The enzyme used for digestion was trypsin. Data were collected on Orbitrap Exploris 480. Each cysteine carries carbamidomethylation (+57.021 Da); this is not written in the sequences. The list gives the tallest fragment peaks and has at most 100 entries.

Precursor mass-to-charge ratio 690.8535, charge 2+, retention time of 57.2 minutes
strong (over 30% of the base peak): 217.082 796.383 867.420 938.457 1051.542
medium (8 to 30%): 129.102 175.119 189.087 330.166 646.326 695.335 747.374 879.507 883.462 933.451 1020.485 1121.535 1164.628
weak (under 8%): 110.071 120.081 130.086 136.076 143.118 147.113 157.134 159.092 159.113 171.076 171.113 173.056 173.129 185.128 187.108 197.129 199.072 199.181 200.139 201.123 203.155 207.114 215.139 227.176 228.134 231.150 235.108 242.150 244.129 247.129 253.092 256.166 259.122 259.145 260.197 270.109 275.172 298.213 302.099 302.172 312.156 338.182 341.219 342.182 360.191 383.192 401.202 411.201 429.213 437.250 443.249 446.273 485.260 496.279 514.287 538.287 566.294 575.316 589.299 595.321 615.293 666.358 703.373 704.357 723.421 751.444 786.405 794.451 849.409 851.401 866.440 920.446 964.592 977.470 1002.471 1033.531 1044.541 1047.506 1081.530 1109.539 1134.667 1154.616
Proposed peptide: SEILAATEEVYR
Confidence in the match: very high, 99%
Modified residues: none; Calculated mass: 1379.6933 Da; Error: -0.6 ppm; Share of listed intensity explained: 59%; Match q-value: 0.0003; Measured neutral mass: 1379.692 Da; Residues whose order the peaks leave open: S1-E2
Peak annotations: 136.076 [Y immonium], 157.134 [LA-CO internal], 175.119 [y1], 185.128 [LA internal], 189.087 [a2], 199.072 [b2-H2O], 199.181 [IL-CO internal], 217.082 [b2], 227.176 [IL internal], 244.129 [AAT internal], 256.166 [LAA internal], 298.213 [ILA internal], 302.172 [a3], 312.156 [b3-H2O], 330.166 [b3], 338.182 [y2], 437.250 [y3], 443.249 [b4], 496.279 [b5-H2O], 514.287 [b5], 566.294 [y4], 695.335 [y5], 796.383 [y6], 849.409 [y7-H2O], 867.420 [y7], 920.446 [y8-H2O], 938.457 [y8], 1033.531 [y9-H2O], 1051.542 [y9], 1164.628 [y10]